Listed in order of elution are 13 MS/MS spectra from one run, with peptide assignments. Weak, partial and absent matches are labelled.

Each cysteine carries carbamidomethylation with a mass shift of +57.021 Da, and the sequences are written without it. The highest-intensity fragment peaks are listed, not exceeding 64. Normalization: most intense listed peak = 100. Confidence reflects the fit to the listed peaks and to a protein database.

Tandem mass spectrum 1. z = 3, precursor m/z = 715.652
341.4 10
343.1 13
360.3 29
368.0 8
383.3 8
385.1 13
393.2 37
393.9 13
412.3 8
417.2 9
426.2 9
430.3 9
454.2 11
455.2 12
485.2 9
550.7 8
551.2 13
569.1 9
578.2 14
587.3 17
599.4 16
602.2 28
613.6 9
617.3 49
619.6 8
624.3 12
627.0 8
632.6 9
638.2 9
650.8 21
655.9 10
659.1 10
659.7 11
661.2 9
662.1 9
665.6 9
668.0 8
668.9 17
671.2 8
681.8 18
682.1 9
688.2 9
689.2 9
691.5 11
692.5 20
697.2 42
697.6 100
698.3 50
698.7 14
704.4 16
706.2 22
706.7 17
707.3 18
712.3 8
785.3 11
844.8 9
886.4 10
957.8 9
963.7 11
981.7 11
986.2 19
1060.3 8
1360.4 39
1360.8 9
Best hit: RGDEEEEGANGTDGSAARPAR
Match confidence: strong
Peak labels:
341.4 10 ?
343.1 13 y3+
360.3 29 ?
368.0 8 ?
383.3 8 ?
385.1 13 ?
393.2 37 y8++
393.9 13 ?
412.3 8 ?
417.2 9 ?
426.2 9 ?
430.3 9 ?
454.2 11 ?
455.2 12 ?
485.2 9 ?
550.7 8 ?
551.2 13 ?
569.1 9 b5-H2O+
578.2 14 ?
587.3 17 b5+
599.4 16 ?
602.2 28 ?
613.6 9 ?
617.3 49 ?
619.6 8 ?
624.3 12 y6-NH3+
627.0 8 ?
632.6 9 ?
638.2 9 ?
650.8 21 y14++
655.9 10 ?
659.1 10 ?
659.7 11 ?
661.2 9 ?
662.1 9 ?
665.6 9 ?
668.0 8 ?
668.9 17 ?
671.2 8 ?
681.8 18 ?
682.1 9 ?
688.2 9 a6+
689.2 9 ?
691.5 11 ?
692.5 20 ?
697.2 42 ?
697.6 100 ?
698.3 50 b6-H2O+
698.7 14 ?
704.4 16 ?
706.2 22 ?
706.7 17 ?
707.3 18 ?
712.3 8 ?
785.3 11 y8+
844.8 9 y17++
886.4 10 ?
957.8 9 ?
963.7 11 ?
981.7 11 ?
986.2 19 b20++ or y20-H2O++
1060.3 8 ?
1360.4 39 b13+
1360.8 9 ?

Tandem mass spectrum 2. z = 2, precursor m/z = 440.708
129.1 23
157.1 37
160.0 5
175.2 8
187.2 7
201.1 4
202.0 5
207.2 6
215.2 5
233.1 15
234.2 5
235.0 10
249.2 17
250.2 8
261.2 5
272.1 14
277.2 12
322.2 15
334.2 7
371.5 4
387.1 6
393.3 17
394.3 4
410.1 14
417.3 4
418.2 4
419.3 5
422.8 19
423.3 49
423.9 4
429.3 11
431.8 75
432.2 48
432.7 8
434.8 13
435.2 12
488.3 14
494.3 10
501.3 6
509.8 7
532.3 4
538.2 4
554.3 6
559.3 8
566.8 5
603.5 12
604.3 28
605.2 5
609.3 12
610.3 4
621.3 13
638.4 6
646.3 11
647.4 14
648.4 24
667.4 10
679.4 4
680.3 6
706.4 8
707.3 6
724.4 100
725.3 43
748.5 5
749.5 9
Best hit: GVDDTAFR
Match confidence: very strong
Peak labels:
129.1 23 a2+
157.1 37 b2+
160.0 5 ?
175.2 8 y1+
187.2 7 ?
201.1 4 ?
202.0 5 ?
207.2 6 ?
215.2 5 ?
233.1 15 ?
234.2 5 ?
235.0 10 ?
249.2 17 ?
250.2 8 ?
261.2 5 ?
272.1 14 b3+
277.2 12 ?
322.2 15 y2+
334.2 7 ?
371.5 4 ?
387.1 6 b4+
393.3 17 y3+
394.3 4 y3+ 13C
410.1 14 ?
417.3 4 ?
418.2 4 ?
419.3 5 ?
422.8 19 ?
423.3 49 ?
423.9 4 ?
429.3 11 ?
431.8 75 prec-H2O++
432.2 48 ?
432.7 8 ?
434.8 13 ?
435.2 12 ?
488.3 14 b5+
494.3 10 y4+
501.3 6 ?
509.8 7 ?
532.3 4 ?
538.2 4 ?
554.3 6 ?
559.3 8 b6+
566.8 5 ?
603.5 12 ?
604.3 28 ?
605.2 5 ?
609.3 12 y5+
610.3 4 y5+ 13C
621.3 13 ?
638.4 6 ?
646.3 11 ?
647.4 14 ?
648.4 24 ?
667.4 10 ?
679.4 4 ?
680.3 6 ?
706.4 8 ?
707.3 6 ?
724.4 100 y6+
725.3 43 y6+ 13C
748.5 5 ?
749.5 9 ?

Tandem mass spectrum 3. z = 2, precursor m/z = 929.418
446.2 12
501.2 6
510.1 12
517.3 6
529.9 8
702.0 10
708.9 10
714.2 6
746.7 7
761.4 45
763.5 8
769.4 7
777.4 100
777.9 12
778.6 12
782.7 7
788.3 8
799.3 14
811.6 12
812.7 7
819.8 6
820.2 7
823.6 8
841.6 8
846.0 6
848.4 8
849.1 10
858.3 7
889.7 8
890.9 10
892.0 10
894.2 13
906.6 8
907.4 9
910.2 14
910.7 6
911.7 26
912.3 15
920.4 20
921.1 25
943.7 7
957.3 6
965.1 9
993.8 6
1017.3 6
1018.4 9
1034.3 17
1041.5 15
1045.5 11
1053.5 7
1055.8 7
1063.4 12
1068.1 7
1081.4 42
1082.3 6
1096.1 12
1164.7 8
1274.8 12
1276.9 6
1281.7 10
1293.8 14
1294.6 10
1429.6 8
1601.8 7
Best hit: LM[Oxidation]SESMETGVPAVSM[Oxidation]TR
Match confidence: moderate
Other contenders: LMSESM[Oxidation]ETGVPAVSM[Oxidation]TR - very weak
These differ only in where the modification sits.
Peak labels for the first candidate:
446.2 12 ?
501.2 6 ?
510.1 12 y4+
517.3 6 ?
529.9 8 ?
702.0 10 ?
708.9 10 ?
714.2 6 ?
746.7 7 ?
761.4 45 ?
763.5 8 ?
769.4 7 ?
777.4 100 y7+
777.9 12 ?
778.6 12 ?
782.7 7 ?
788.3 8 ?
799.3 14 y15++
811.6 12 ?
812.7 7 ?
819.8 6 ?
820.2 7 ?
823.6 8 ?
841.6 8 ?
846.0 6 ?
848.4 8 ?
849.1 10 ?
858.3 7 y8-H2O+
889.7 8 ?
890.9 10 ?
892.0 10 ?
894.2 13 ?
906.6 8 ?
907.4 9 b8-H2O+
910.2 14 ?
910.7 6 ?
911.7 26 ?
912.3 15 ?
920.4 20 prec-H2O++
921.1 25 ?
943.7 7 ?
957.3 6 ?
965.1 9 ?
993.8 6 ?
1017.3 6 y10-NH3+
1018.4 9 ?
1034.3 17 y10+
1041.5 15 ?
1045.5 11 ?
1053.5 7 a10+
1055.8 7 ?
1063.4 12 b10-H2O+
1068.1 7 ?
1081.4 42 b10+
1082.3 6 b10+ 13C
1096.1 12 ?
1164.7 8 ?
1274.8 12 ?
1276.9 6 ?
1281.7 10 ?
1293.8 14 ?
1294.6 10 ?
1429.6 8 ?
1601.8 7 ?

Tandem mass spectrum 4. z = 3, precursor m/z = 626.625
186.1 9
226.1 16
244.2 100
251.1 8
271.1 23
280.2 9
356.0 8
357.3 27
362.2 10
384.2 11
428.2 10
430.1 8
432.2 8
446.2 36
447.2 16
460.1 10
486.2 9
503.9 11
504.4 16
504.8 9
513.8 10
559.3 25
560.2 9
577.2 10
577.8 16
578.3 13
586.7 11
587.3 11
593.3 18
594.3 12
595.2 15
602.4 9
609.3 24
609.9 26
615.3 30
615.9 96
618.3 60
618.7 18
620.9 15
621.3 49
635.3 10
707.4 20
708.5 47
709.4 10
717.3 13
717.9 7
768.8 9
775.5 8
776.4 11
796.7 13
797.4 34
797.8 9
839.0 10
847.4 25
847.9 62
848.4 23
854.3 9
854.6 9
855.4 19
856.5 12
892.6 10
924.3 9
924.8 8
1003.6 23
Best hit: GQTGQVHNAMFNFGANGK
Match confidence: strong
Peak labels:
186.1 9 b2+ or y2-H2O+
226.1 16 ?
244.2 100 ?
251.1 8 ?
271.1 23 ?
280.2 9 ?
356.0 8 ?
357.3 27 ?
362.2 10 ?
384.2 11 ?
428.2 10 ?
430.1 8 ?
432.2 8 ?
446.2 36 y5+
447.2 16 ?
460.1 10 ?
486.2 9 ?
503.9 11 b10-H2O++
504.4 16 ?
504.8 9 ?
513.8 10 ?
559.3 25 ?
560.2 9 ?
577.2 10 ?
577.8 16 ?
578.3 13 ?
586.7 11 ?
587.3 11 ?
593.3 18 y6+
594.3 12 ?
595.2 15 ?
602.4 9 ?
609.3 24 ?
609.9 26 ?
615.3 30 ?
615.9 96 ?
618.3 60 ?
618.7 18 ?
620.9 15 prec-H2O+++
621.3 49 ?
635.3 10 ?
707.4 20 y7+
708.5 47 b7+
709.4 10 b7+ 13C
717.3 13 ?
717.9 7 ?
768.8 9 ?
775.5 8 ?
776.4 11 ?
796.7 13 y15++
797.4 34 ?
797.8 9 ?
839.0 10 ?
847.4 25 y16++
847.9 62 ?
848.4 23 ?
854.3 9 ?
854.6 9 y8+
855.4 19 ?
856.5 12 ?
892.6 10 ?
924.3 9 ?
924.8 8 ?
1003.6 23 ?

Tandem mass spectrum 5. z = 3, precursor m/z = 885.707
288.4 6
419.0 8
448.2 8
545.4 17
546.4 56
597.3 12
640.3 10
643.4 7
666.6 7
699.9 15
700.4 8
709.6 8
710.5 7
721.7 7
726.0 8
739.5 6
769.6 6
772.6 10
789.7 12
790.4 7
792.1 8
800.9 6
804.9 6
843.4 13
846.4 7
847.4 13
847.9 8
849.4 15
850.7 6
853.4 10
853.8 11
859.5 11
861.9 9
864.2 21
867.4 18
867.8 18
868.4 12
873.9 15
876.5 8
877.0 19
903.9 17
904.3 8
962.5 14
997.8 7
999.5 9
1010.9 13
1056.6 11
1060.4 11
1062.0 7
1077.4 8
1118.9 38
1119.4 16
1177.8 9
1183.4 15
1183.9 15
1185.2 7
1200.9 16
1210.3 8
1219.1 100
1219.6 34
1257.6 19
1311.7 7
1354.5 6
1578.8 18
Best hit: AM[Oxidation]AEDTDVIDGPNDEGEM[Oxidation]FERPGK
Match confidence: strong
Peak labels:
288.4 6 ?
419.0 8 ?
448.2 8 ?
545.4 17 ?
546.4 56 ?
597.3 12 ?
640.3 10 ?
643.4 7 ?
666.6 7 ?
699.9 15 ?
700.4 8 ?
709.6 8 ?
710.5 7 ?
721.7 7 ?
726.0 8 ?
739.5 6 ?
769.6 6 ?
772.6 10 ?
789.7 12 y21+++ or y14++
790.4 7 ?
792.1 8 ?
800.9 6 ?
804.9 6 ?
843.4 13 ?
846.4 7 ?
847.4 13 y15++
847.9 8 ?
849.4 15 b8+
850.7 6 ?
853.4 10 ?
853.8 11 ?
859.5 11 ?
861.9 9 ?
864.2 21 ?
867.4 18 ?
867.8 18 ?
868.4 12 ?
873.9 15 ?
876.5 8 ?
877.0 19 ?
903.9 17 y16++
904.3 8 ?
962.5 14 b9+
997.8 7 ?
999.5 9 ?
1010.9 13 y18++
1056.6 11 ?
1060.4 11 ?
1062.0 7 ?
1077.4 8 b10+
1118.9 38 y20++
1119.4 16 ?
1177.8 9 ?
1183.4 15 y21++
1183.9 15 ?
1185.2 7 ?
1200.9 16 ?
1210.3 8 y22-H2O++
1219.1 100 y22++
1219.6 34 ?
1257.6 19 ?
1311.7 7 ?
1354.5 6 ?
1578.8 18 y14+

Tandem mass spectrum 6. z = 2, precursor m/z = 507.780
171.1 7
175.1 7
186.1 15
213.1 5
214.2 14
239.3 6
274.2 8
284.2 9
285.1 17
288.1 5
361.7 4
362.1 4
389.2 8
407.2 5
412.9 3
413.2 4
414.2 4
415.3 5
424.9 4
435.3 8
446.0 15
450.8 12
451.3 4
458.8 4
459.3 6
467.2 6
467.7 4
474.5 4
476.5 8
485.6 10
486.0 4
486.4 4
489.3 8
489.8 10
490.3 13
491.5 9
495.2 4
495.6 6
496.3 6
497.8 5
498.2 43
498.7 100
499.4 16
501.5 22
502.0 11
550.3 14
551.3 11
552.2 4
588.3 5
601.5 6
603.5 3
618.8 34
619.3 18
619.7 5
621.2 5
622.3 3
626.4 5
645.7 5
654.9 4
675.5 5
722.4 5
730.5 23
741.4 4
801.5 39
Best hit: NVAEVLDVR
Match confidence: very strong
Peak labels:
171.1 7 ?
175.1 7 y1+
186.1 15 a2+
213.1 5 ?
214.2 14 b2+
239.3 6 ?
274.2 8 y2+
284.2 9 ?
285.1 17 b3+
288.1 5 ?
361.7 4 ?
362.1 4 ?
389.2 8 y3+
407.2 5 ?
412.9 3 ?
413.2 4 ?
414.2 4 b4+
415.3 5 ?
424.9 4 ?
435.3 8 ?
446.0 15 ?
450.8 12 y8++
451.3 4 ?
458.8 4 ?
459.3 6 ?
467.2 6 ?
467.7 4 ?
474.5 4 ?
476.5 8 ?
485.6 10 ?
486.0 4 ?
486.4 4 ?
489.3 8 ?
489.8 10 ?
490.3 13 ?
491.5 9 ?
495.2 4 b5-H2O+
495.6 6 ?
496.3 6 b5-NH3+
497.8 5 ?
498.2 43 ?
498.7 100 prec-H2O++
499.4 16 ?
501.5 22 ?
502.0 11 ?
550.3 14 ?
551.3 11 ?
552.2 4 ?
588.3 5 ?
601.5 6 y5+
603.5 3 ?
618.8 34 ?
619.3 18 ?
619.7 5 ?
621.2 5 ?
622.3 3 ?
626.4 5 b6+
645.7 5 ?
654.9 4 ?
675.5 5 ?
722.4 5 ?
730.5 23 y6+
741.4 4 b7+
801.5 39 y7+

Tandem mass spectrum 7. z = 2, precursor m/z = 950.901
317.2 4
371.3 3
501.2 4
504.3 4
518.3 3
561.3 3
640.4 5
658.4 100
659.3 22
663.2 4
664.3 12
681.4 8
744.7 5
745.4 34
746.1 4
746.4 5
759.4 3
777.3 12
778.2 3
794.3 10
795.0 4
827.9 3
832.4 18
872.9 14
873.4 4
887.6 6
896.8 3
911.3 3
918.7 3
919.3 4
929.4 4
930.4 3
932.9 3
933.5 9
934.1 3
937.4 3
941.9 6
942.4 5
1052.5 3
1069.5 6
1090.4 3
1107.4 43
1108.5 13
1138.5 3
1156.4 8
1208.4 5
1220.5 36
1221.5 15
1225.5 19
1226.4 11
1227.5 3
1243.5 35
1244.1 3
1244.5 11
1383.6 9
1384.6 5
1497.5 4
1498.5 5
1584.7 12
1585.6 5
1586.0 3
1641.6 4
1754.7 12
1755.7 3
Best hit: GVCSNYLCDSSPGDELK
Match confidence: very strong
Peak labels:
317.2 4 b3+
371.3 3 y3-H2O+
501.2 4 b5-NH3+
504.3 4 y4+
518.3 3 b5+
561.3 3 y5+
640.4 5 y6-H2O+
658.4 100 y6+
659.3 22 y6+ 13C
663.2 4 b6-H2O+
664.3 12 b6-NH3+
681.4 8 b6+
744.7 5 ?
745.4 34 y7+
746.1 4 ?
746.4 5 ?
759.4 3 ?
777.3 12 b7-NH3+
778.2 3 b7-NH3+ 13C
794.3 10 b7+
795.0 4 ?
827.9 3 ?
832.4 18 y8+
872.9 14 y15++
873.4 4 ?
887.6 6 ?
896.8 3 ?
911.3 3 ?
918.7 3 ?
919.3 4 ?
929.4 4 y9-H2O+
930.4 3 ?
932.9 3 ?
933.5 9 ?
934.1 3 ?
937.4 3 b8-NH3+
941.9 6 prec-H2O++
942.4 5 ?
1052.5 3 b9-NH3+
1069.5 6 b9+
1090.4 3 y10-NH3+
1107.4 43 y10+
1108.5 13 y10+ 13C
1138.5 3 b10-H2O+
1156.4 8 b10+
1208.4 5 ?
1220.5 36 y11+
1221.5 15 y11+ 13C
1225.5 19 b11-H2O+
1226.4 11 ?
1227.5 3 ?
1243.5 35 b11+
1244.1 3 ?
1244.5 11 ?
1383.6 9 y12+
1384.6 5 y12+ 13C
1497.5 4 y13+
1498.5 5 ?
1584.7 12 y14+
1585.6 5 y14+ 13C
1586.0 3 ?
1641.6 4 b15+
1754.7 12 b16+
1755.7 3 b16+ 13C

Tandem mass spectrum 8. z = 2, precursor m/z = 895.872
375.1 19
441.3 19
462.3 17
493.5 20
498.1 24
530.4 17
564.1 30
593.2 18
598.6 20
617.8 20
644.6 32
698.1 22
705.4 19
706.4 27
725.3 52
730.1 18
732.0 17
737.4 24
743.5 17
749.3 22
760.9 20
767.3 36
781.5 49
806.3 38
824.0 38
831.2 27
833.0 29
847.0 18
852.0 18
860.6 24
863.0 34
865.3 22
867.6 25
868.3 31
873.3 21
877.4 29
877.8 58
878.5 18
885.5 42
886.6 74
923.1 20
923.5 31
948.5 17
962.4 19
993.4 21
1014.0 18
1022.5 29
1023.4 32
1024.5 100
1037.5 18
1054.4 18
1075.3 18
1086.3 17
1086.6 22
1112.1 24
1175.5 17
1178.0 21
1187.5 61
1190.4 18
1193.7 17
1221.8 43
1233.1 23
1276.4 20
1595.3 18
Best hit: TAECAAYTWMGESSAR
Match confidence: strong
Peak labels:
375.1 19 ?
441.3 19 ?
462.3 17 b4+ or y8++
493.5 20 ?
498.1 24 ?
530.4 17 ?
564.1 30 ?
593.2 18 ?
598.6 20 ?
617.8 20 ?
644.6 32 ?
698.1 22 ?
705.4 19 ?
706.4 27 ?
725.3 52 ?
730.1 18 ?
732.0 17 ?
737.4 24 y7+
743.5 17 ?
749.3 22 b7-H2O+
760.9 20 ?
767.3 36 b7+
781.5 49 ?
806.3 38 ?
824.0 38 ?
831.2 27 ?
833.0 29 ?
847.0 18 ?
852.0 18 ?
860.6 24 ?
863.0 34 ?
865.3 22 ?
867.6 25 ?
868.3 31 b8+
873.3 21 ?
877.4 29 ?
877.8 58 ?
878.5 18 ?
885.5 42 ?
886.6 74 prec-H2O++
923.1 20 ?
923.5 31 y8+
948.5 17 ?
962.4 19 ?
993.4 21 ?
1014.0 18 ?
1022.5 29 ?
1023.4 32 ?
1024.5 100 y9+
1037.5 18 ?
1054.4 18 b9+
1075.3 18 ?
1086.3 17 ?
1086.6 22 ?
1112.1 24 ?
1175.5 17 ?
1178.0 21 ?
1187.5 61 y10+
1190.4 18 ?
1193.7 17 ?
1221.8 43 ?
1233.1 23 ?
1276.4 20 ?
1595.3 18 ?

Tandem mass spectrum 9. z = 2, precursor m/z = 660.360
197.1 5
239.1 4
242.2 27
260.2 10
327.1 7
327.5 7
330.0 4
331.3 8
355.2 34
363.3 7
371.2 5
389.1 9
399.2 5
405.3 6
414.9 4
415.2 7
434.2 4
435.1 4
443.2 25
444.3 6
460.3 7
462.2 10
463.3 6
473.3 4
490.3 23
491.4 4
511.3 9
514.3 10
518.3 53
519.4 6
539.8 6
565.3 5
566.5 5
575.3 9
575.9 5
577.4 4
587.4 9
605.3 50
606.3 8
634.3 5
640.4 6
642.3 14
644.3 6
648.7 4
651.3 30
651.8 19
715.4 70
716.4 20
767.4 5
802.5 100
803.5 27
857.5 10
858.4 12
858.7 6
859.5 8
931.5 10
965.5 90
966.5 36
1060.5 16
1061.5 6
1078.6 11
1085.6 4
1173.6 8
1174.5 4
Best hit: GLALYSGPTAELK
Match confidence: very strong
Peak labels:
197.1 5 ?
239.1 4 ?
242.2 27 b3+
260.2 10 y2+
327.1 7 ?
327.5 7 ?
330.0 4 ?
331.3 8 ?
355.2 34 b4+
363.3 7 ?
371.2 5 y3-H2O+
389.1 9 y3+
399.2 5 ?
405.3 6 ?
414.9 4 ?
415.2 7 ?
434.2 4 ?
435.1 4 ?
443.2 25 y4-NH3+
444.3 6 y4-NH3+ 13C
460.3 7 y4+
462.2 10 ?
463.3 6 ?
473.3 4 ?
490.3 23 a5+
491.4 4 ?
511.3 9 ?
514.3 10 ?
518.3 53 b5+
519.4 6 b5+ 13C
539.8 6 y10++
565.3 5 ?
566.5 5 ?
575.3 9 y11++
575.9 5 ?
577.4 4 a6+
587.4 9 b6-H2O+
605.3 50 b6+
606.3 8 b6+ 13C
634.3 5 ?
640.4 6 y6-H2O+
642.3 14 ?
644.3 6 b7-H2O+
648.7 4 ?
651.3 30 prec-H2O++
651.8 19 ?
715.4 70 y7+
716.4 20 y7+ 13C
767.4 5 ?
802.5 100 y8+
803.5 27 y8+ 13C
857.5 10 ?
858.4 12 ?
858.7 6 ?
859.5 8 ?
931.5 10 b10+
965.5 90 y9+
966.5 36 y9+ 13C
1060.5 16 b11+
1061.5 6 ?
1078.6 11 y10+
1085.6 4 ?
1173.6 8 b12+
1174.5 4 b12+ 13C

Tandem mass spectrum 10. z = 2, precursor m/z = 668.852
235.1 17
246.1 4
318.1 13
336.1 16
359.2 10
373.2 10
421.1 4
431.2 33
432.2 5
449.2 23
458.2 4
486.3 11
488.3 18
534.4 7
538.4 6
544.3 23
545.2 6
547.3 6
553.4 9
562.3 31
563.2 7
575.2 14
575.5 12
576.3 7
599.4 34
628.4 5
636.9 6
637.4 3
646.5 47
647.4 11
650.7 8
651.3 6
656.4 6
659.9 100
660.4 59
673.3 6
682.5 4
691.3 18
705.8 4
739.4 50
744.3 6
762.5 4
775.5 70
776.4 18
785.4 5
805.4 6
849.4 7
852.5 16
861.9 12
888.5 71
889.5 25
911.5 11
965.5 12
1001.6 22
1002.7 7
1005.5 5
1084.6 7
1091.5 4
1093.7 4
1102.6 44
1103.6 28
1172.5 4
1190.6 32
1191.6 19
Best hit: SM[Oxidation]TLLEASELVK
Match confidence: very strong
Peak labels:
235.1 17 b2+
246.1 4 y2+
318.1 13 b3-H2O+
336.1 16 b3+
359.2 10 y3+
373.2 10 ?
421.1 4 ?
431.2 33 b4-H2O+
432.2 5 ?
449.2 23 b4+
458.2 4 ?
486.3 11 ?
488.3 18 y4+
534.4 7 a5+
538.4 6 ?
544.3 23 b5-H2O+
545.2 6 b5-H2O+ 13C
547.3 6 ?
553.4 9 ?
562.3 31 b5+
563.2 7 b5+ 13C
575.2 14 ?
575.5 12 y5+
576.3 7 ?
599.4 34 ?
628.4 5 y6-H2O+
636.9 6 ?
637.4 3 ?
646.5 47 y6+
647.4 11 y6+ 13C
650.7 8 ?
651.3 6 ?
656.4 6 ?
659.9 100 prec-H2O++
660.4 59 ?
673.3 6 b6-H2O+
682.5 4 ?
691.3 18 b6+
705.8 4 ?
739.4 50 ?
744.3 6 ?
762.5 4 b7+
775.5 70 y7+
776.4 18 y7+ 13C
785.4 5 ?
805.4 6 ?
849.4 7 b8+
852.5 16 ?
861.9 12 ?
888.5 71 y8+
889.5 25 y8+ 13C
911.5 11 ?
965.5 12 ?
1001.6 22 y9+
1002.7 7 y9+ 13C
1005.5 5 ?
1084.6 7 y10-H2O+
1091.5 4 b10+
1093.7 4 ?
1102.6 44 y10+
1103.6 28 y10+ 13C
1172.5 4 ?
1190.6 32 b11+
1191.6 19 b11+ 13C

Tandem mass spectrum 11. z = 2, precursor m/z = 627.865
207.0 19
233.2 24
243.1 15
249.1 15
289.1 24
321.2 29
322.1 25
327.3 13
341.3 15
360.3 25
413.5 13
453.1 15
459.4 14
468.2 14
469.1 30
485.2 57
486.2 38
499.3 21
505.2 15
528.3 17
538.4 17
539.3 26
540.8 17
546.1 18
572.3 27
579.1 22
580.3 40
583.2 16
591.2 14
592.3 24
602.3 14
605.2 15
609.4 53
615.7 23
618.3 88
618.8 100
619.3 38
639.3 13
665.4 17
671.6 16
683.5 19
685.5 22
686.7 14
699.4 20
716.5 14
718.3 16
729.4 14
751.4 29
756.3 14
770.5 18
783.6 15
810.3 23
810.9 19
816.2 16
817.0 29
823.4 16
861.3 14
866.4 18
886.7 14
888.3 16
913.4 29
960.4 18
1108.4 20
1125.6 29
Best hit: ELVEVLSPQLK
Match confidence: very strong
Peak labels:
207.0 19 ?
233.2 24 ?
243.1 15 b2+
249.1 15 ?
289.1 24 ?
321.2 29 ?
322.1 25 ?
327.3 13 ?
341.3 15 ?
360.3 25 ?
413.5 13 ?
453.1 15 b4-H2O+
459.4 14 ?
468.2 14 y4-NH3+
469.1 30 ?
485.2 57 y4+
486.2 38 ?
499.3 21 ?
505.2 15 ?
528.3 17 ?
538.4 17 ?
539.3 26 ?
540.8 17 ?
546.1 18 ?
572.3 27 y5+
579.1 22 ?
580.3 40 ?
583.2 16 ?
591.2 14 ?
592.3 24 ?
602.3 14 ?
605.2 15 ?
609.4 53 ?
615.7 23 ?
618.3 88 ?
618.8 100 prec-H2O++
619.3 38 ?
639.3 13 ?
665.4 17 b6-H2O+
671.6 16 ?
683.5 19 b6+
685.5 22 ?
686.7 14 ?
699.4 20 ?
716.5 14 ?
718.3 16 ?
729.4 14 ?
751.4 29 ?
756.3 14 ?
770.5 18 ?
783.6 15 ?
810.3 23 ?
810.9 19 ?
816.2 16 ?
817.0 29 ?
823.4 16 ?
861.3 14 ?
866.4 18 ?
886.7 14 ?
888.3 16 ?
913.4 29 y8+
960.4 18 ?
1108.4 20 ?
1125.6 29 y10+

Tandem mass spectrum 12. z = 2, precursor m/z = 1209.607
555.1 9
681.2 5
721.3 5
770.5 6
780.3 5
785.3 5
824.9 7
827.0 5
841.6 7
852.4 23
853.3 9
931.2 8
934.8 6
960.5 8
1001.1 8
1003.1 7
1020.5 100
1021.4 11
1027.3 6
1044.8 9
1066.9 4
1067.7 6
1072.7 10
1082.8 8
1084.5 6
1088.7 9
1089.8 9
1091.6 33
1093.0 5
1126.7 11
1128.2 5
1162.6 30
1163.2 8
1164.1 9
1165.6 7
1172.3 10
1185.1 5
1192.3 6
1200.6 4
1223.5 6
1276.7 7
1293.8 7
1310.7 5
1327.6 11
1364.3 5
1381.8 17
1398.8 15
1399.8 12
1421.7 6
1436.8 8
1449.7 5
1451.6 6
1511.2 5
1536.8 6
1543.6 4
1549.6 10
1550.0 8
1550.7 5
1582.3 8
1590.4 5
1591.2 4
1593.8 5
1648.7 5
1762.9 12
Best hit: QLLSTLNVNCIAAPSSSESAEVK
Match confidence: strong
Peak labels:
555.1 9 ?
681.2 5 ?
721.3 5 ?
770.5 6 b7+
780.3 5 ?
785.3 5 ?
824.9 7 y16++
827.0 5 ?
841.6 7 a8+
852.4 23 b8-NH3+
853.3 9 b8-NH3+ 13C
931.2 8 ?
934.8 6 ?
960.5 8 ?
1001.1 8 ?
1003.1 7 ?
1020.5 100 y10+
1021.4 11 y10+ 13C
1027.3 6 ?
1044.8 9 ?
1066.9 4 ?
1067.7 6 ?
1072.7 10 ?
1082.8 8 ?
1084.5 6 ?
1088.7 9 ?
1089.8 9 ?
1091.6 33 y11+
1093.0 5 ?
1126.7 11 b10-NH3+
1128.2 5 ?
1162.6 30 y12+
1163.2 8 ?
1164.1 9 ?
1165.6 7 ?
1172.3 10 ?
1185.1 5 ?
1192.3 6 ?
1200.6 4 prec-H2O++
1223.5 6 ?
1276.7 7 ?
1293.8 7 ?
1310.7 5 b12-NH3+
1327.6 11 b12+
1364.3 5 ?
1381.8 17 b13-NH3+
1398.8 15 b13+
1399.8 12 b13+ 13C
1421.7 6 ?
1436.8 8 ?
1449.7 5 ?
1451.6 6 ?
1511.2 5 ?
1536.8 6 ?
1543.6 4 ?
1549.6 10 y15+
1550.0 8 ?
1550.7 5 ?
1582.3 8 ?
1590.4 5 ?
1591.2 4 ?
1593.8 5 ?
1648.7 5 y16+
1762.9 12 y17+

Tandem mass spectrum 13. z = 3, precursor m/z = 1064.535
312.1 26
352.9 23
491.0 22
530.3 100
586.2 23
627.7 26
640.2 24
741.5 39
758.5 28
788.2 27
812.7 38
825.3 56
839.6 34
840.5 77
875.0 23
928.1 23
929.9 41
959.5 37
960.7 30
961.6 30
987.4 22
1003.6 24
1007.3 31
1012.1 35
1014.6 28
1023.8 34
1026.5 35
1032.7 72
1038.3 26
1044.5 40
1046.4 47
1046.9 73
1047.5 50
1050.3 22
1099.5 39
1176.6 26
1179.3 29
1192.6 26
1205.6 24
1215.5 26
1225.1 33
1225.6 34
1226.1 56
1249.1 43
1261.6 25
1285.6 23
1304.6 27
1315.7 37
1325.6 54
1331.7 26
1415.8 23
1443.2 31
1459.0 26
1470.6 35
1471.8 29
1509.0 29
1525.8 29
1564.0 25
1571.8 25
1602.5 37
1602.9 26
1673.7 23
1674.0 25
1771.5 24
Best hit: QFM[Oxidation]SGPAFLVKPITSQGATSTSVYFPGAGTK
Match confidence: strong
Peak labels:
312.1 26 ?
352.9 23 ?
491.0 22 ?
530.3 100 y6+
586.2 23 ?
627.7 26 ?
640.2 24 ?
741.5 39 ?
758.5 28 ?
788.2 27 ?
812.7 38 ?
825.3 56 ?
839.6 34 ?
840.5 77 y8+
875.0 23 b16++
928.1 23 y19-H2O++
929.9 41 ?
959.5 37 ?
960.7 30 ?
961.6 30 ?
987.4 22 ?
1003.6 24 ?
1007.3 31 ?
1012.1 35 ?
1014.6 28 ?
1023.8 34 ?
1026.5 35 y10+
1032.7 72 ?
1038.3 26 ?
1044.5 40 ?
1046.4 47 ?
1046.9 73 ?
1047.5 50 ?
1050.3 22 ?
1099.5 39 y22++
1176.6 26 b23++
1179.3 29 ?
1192.6 26 ?
1205.6 24 b11-NH3+
1215.5 26 ?
1225.1 33 ?
1225.6 34 ?
1226.1 56 ?
1249.1 43 b24-H2O++
1261.6 25 ?
1285.6 23 ?
1304.6 27 y26-NH3++ or y26-H2O++
1315.7 37 y13+
1325.6 54 ?
1331.7 26 b25++
1415.8 23 b13-NH3+
1443.2 31 ?
1459.0 26 y29++
1470.6 35 ?
1471.8 29 ?
1509.0 29 ?
1525.8 29 ?
1564.0 25 ?
1571.8 25 y16+
1602.5 37 ?
1602.9 26 b15-H2O+
1673.7 23 ?
1674.0 25 ?
1771.5 24 ?

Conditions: The sample was obtained from Prymnesium parvum. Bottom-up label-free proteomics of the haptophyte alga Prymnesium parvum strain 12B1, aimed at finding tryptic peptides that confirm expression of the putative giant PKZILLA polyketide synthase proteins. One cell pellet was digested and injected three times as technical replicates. Conditions of this sample: strain: 12B1; material: lyophilized cell pellet; extract: tryptic peptides (urea/SDS lysate). Digestion protease: trypsin. Spectra were acquired by CID fragmentation; the instrument was Orbitrap Fusion. MS2 resolution: low (0.5 m/z tolerance).